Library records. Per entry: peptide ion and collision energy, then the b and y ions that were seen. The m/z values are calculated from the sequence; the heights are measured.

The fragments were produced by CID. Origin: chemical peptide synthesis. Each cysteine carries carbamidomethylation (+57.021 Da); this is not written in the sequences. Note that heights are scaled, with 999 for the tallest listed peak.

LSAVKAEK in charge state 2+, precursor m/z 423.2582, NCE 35
147.113 ... 97 y1
201.123 ... 251 b2
238.147 ... 9 y4^2
250.166 ... 18 b5^2
272.160 ... 59 b3
276.155 ... 8 y2
287.682 ... 24 y5^2
323.200 ... 449 y6^2
347.193 ... 144 y3
366.716 ... 792 y7^2
475.287 ... 206 y4
499.324 ... 42 b5
570.361 ... 112 b6
574.356 ... 237 y5
645.393 ... 999 y6
699.404 ... 238 b7
732.425 ... 392 y7

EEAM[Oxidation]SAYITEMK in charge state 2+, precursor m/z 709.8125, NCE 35
259.092 ... 19 b2
278.153 ... 113 y2
330.130 ... 23 b3
392.699 ... 1 y6^2
407.196 ... 121 y3
428.218 ... 1 y7^2
477.165 ... 37 b4
508.244 ... 759 y4
545.251 ... 134 y9^2
564.197 ... 14 b5
580.770 ... 318 y10^2
621.328 ... 667 y5
635.234 ... 65 b6
645.291 ... 15 y11^2
784.391 ... 999 y6
798.297 ... 43 b7
855.428 ... 316 y7
911.382 ... 74 b8
942.460 ... 795 y8
1012.429 ... 29 b9
1089.495 ... 125 y9
1141.472 ... 30 b10
1160.533 ... 157 y10
1272.512 ... 21 b11
1289.575 ... 2 y11

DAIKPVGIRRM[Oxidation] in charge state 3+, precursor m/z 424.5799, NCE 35
166.053 ... 39 y1
187.071 ... 163 b2
239.631 ... 9 y3^2
263.155 ... 23 b5^2
296.173 ... 19 y4^2
300.155 ... 48 b3
312.689 ... 8 b6^2
322.154 ... 24 y2
341.200 ... 92 b7^2
374.218 ... 35 y6^2
397.742 ... 999 b8^2
422.745 ... 7 y7^2
428.250 ... 7 b4
475.793 ... 37 b9^2
478.255 ... 394 y3
543.334 ... 603 y9^2
553.843 ... 78 b10^2
578.853 ... 20 y10^2
591.340 ... 4 y4
624.372 ... 11 b6
648.361 ... 10 y5
681.393 ... 21 b7
747.429 ... 2 y6
794.477 ... 2 b8
844.482 ... 1 y7
950.578 ... 1 b9
1106.679 ... 1 b10